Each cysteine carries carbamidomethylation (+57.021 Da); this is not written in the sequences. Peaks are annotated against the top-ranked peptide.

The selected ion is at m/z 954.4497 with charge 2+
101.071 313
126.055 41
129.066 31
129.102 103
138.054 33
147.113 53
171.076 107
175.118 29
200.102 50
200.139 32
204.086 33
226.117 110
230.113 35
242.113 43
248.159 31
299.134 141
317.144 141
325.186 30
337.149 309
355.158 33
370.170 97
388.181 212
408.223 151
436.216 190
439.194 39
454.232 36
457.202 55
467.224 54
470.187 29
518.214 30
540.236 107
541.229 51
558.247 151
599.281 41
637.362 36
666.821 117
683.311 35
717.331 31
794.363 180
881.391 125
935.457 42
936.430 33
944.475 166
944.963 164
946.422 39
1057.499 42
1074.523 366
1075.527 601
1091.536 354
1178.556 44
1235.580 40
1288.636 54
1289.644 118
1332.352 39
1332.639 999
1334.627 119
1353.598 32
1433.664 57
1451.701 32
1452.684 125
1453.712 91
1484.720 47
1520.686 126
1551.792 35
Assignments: [(175.12, "y1"), (467.22, "y3"), (794.36, "y6"), (881.39, "y7"), (1091.54, "y9"), (1178.56, "y10"), (1235.58, "y11"), (1332.64, "y12"), (666.82, "y12++"), (1433.66, "y13"), (317.14, "b3"), (388.18, "b4"), (1074.52, "y9-NH3"), (171.08, "b2-H2O"), (299.13, "b3-H2O"), (370.17, "b4-H2O"), (457.20, "b5-H2O"), (558.25, "b6-H2O"), (200.10, "int(QA)"), (230.11, "int(TQ)"), (242.11, "int(PGS)"), (101.07, "imm(Q)")]
First choice: STQASTPGSPLSPTEYER (firm, 99%)
PTMs: none
Chemical formula: C80H126N22O32
Matched intensity: 51%
Species: Homo sapiens
Neutral mass: 1906.885 Da
Order taken from the database: S1-Q3, P10-L11, P13-E15, Y16-E17

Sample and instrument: Species: Homo sapiens. Sample details: material: ejaculated spermatozoa. Precursor fragmentation: HCD.